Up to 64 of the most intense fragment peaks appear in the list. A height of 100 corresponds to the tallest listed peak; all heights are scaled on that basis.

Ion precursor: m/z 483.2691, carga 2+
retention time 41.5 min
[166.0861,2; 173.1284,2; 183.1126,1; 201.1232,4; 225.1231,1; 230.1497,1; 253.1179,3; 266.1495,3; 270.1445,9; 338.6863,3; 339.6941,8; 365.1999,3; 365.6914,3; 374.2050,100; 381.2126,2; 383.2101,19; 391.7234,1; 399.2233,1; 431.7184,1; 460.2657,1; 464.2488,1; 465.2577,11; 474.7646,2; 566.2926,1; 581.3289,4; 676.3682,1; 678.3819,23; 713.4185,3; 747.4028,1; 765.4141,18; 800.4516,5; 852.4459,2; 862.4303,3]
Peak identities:
166.0861  y(1)
253.1179  y(2)
381.2126  y(3)
581.3289  y(5)
678.3819  y(6)
339.6941  y(6)^2
765.4141  y(7)
383.2101  y(7)^2
852.4459  y(8)
201.1232  b(2)
713.4185  b(7)
800.4516  b(8)
464.2488  y(4)-H2O
747.4028  y(7)-H2O
374.2050  y(7)-H2O^2
183.1126  b(2)-H2O
270.1445  b(3)-H2O
391.7234  b(8)-H2O^2
173.1284  a(2)
230.1497  internal-TK
Rank 1: LSSPVTKSF
Assignment confidence: 99%
Alternative assignments: n/a
Modifications: none | Formula: C44H72N10O14 | Calculated monoisotopic mass: 964.5229 Da | Share of listed intensity explained: 86% | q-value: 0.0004 | Observed mass: 964.524 Da | Order not shown by the fragments: V5-T6

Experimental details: This sample is of Homo sapiens origin. Tissue lysed in CHAPS buffer; HLA-I (W6/32) and HLA-II (Tü39/L243) immunoaffinity purification, TFA elution, ultrafiltration; some ZipTip C18 desalted, others direct injection; label-free DDA on Orbitrap Fusion Lumos. Recorded for this sample: material: brain tumor tissue; clinical group: medulloblastoma; extract: HLA class I immunoprecipitation (W6/32). The peptides were measured without protease digestion. Fragmentation was carried out by CID, with Orbitrap Fusion Lumos as the instrument.